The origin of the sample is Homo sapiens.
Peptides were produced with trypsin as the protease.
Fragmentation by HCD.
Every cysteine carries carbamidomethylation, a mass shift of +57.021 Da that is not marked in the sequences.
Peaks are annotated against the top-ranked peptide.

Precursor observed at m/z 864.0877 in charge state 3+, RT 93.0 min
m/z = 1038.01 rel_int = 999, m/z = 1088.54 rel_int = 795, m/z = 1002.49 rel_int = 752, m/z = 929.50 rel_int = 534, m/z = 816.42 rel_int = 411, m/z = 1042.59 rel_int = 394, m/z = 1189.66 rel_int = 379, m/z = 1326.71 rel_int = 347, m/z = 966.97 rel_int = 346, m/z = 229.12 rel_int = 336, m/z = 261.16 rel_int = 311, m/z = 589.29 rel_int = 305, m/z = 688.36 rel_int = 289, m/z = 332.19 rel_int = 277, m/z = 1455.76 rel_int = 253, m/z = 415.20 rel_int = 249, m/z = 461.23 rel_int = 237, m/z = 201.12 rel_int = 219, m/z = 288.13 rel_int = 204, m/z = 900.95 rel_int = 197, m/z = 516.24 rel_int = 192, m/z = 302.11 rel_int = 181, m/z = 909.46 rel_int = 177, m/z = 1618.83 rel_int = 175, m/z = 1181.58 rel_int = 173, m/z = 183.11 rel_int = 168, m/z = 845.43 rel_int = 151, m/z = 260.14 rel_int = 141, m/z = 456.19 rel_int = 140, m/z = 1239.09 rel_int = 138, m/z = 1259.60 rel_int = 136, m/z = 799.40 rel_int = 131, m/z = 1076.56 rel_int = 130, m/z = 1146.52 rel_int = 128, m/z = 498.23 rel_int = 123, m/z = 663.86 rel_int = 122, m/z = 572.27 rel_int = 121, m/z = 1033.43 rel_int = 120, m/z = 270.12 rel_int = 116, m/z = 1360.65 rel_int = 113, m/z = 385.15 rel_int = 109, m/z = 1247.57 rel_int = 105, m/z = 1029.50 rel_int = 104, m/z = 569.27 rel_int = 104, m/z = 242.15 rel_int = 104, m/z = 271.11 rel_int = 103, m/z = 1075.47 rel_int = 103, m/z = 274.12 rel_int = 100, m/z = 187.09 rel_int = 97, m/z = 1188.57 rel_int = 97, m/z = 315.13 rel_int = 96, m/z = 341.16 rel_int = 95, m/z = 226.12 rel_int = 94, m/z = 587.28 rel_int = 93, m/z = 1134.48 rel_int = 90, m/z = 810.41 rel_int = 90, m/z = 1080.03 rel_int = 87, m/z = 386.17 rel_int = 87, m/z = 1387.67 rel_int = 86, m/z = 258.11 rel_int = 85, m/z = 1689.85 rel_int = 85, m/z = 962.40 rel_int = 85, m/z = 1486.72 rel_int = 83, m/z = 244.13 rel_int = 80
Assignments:
ion	m/z
y2 +NK	261.16
y3 +A	332.19
y4 +E	461.23
y5 +Q	589.29
y6 +V	688.36
y7 +Q	816.42
y8 +I	929.50
y9 +I	1042.59
y10 +F	1189.66
y11 +H	1326.71
y11++	663.86
y12 +E	1455.76
y13 +Y	1618.83
y14 +A	1689.85
y14++	845.43
y15++ +Q	909.46
y16++ +D	966.97
y17++ +A	1002.49
y18++ +A	1038.01
y19++ +T	1088.54
y20++ +W	1181.58
y21++ +N[Deamidated]	1239.09
b2 +LN[Deamidated]	229.12
b3 +W	415.20
b4 +T	516.24
b5 +A	587.28
y2-NH3	244.13
y5-NH3	572.27
y7-NH3	799.40
y15-NH3++	900.95
y18-NH3++	1029.50
y19-NH3++	1080.03
b4-H2O	498.23
b5-H2O	569.27
a2	201.12
int. IQ	242.15
int. QE	258.11
int. WT-CO	260.14
int. WT-H2O	270.12
int. N[Deamidated]W-CO	274.12
int. WT	288.13
int. N[Deamidated]W	302.11
int. ADQ	315.13
int. AADQ	386.17
Proposed sequence: LN[Deamidated]WTAADQAYEHFIIQVQEANK
Reliability: 99%
Other contenders: none
Mods: deamidation on N2; Cleavages seen: 20 of 21; Measured neutral mass: 2589.241 Da